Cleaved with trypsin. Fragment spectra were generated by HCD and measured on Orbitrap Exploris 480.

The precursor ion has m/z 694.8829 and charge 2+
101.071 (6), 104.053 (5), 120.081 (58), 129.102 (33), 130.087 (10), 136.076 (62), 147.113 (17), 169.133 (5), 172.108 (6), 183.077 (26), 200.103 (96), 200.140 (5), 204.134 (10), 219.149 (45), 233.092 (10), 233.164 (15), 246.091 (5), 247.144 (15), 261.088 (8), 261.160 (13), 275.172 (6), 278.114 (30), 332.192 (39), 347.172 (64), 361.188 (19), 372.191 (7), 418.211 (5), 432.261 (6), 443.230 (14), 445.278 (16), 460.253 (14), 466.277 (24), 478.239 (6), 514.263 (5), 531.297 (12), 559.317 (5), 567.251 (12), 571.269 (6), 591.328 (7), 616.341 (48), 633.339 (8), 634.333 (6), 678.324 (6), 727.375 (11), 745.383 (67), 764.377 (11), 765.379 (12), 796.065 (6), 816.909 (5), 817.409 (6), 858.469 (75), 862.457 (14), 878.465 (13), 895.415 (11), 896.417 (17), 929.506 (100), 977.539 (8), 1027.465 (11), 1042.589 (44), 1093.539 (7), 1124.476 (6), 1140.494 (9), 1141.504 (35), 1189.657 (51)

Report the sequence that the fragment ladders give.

Precursor record: m/z 694.8829 | charge 2+ | neutral mass 1387.751 Da.

y series (read from the C-terminus; start 19.018, water plus a proton):
y1 147.113: +128.095 = K
y2 204.134: +57.021 = G
y3 275.172: +71.038 = A
y4 332.192: +57.020 = G
y5 445.278: +113.086 = L/I
y6 559.317: +114.039 = N
y7 616.341: +57.024 = G
y8 745.383: +129.042 = E
y9 858.469: +113.086 = L/I
y10 929.506: +71.037 = A
y11 1042.589: +113.083 = L/I
y12 1189.657: +147.068 = F
Taking the last y ion from MH+ leaves 199.10 = maybe A + Q; order not shown

Reading from the N-terminal end, the b series starts at a proton (1.007):
b2 200.103: +199.096 = maybe A + Q; order not shown
b3 347.172: +147.069 = F
b4 460.253: +113.081 = L/I
b5 531.297: +71.044 = A

Together the steps give (199.096 Da)FLALEGNLGAGK, with each open stretch written as its mass. Any L could be I.

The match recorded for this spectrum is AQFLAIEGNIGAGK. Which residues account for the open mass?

AQ accounts for the 199.096 gap (calc. 199.096).
Calculated mass 1387.746 Da; observed 1387.751 Da.

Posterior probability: 0.99
Ion assignments:
101.071,Imm-Q
120.081,Imm-F
129.102,y1-H2O
130.087,y1-NH3
147.113,y1
172.108,a2
183.077,b2-NH3
200.103,b2
204.134,y2
233.164,int. FL-CO
261.160,int. FL
275.172,y3
332.192,y4
347.172,b3
432.261,a4
443.230,b4-NH3
445.278,y5
460.253,b4
514.263,b5-NH3
531.297,b5
559.317,y6
616.341,y7
727.375,y8-H2O
745.383,y8
858.469,y9
929.506,y10
1042.589,y11
1189.657,y12
Probably mixed in: FVNMMMWDGKK, charge 2, m/z 693.82; its peaks: b2 247.144, b3 361.188, y5 633.339, y6 764.377, y7 895.415, y9 1140.494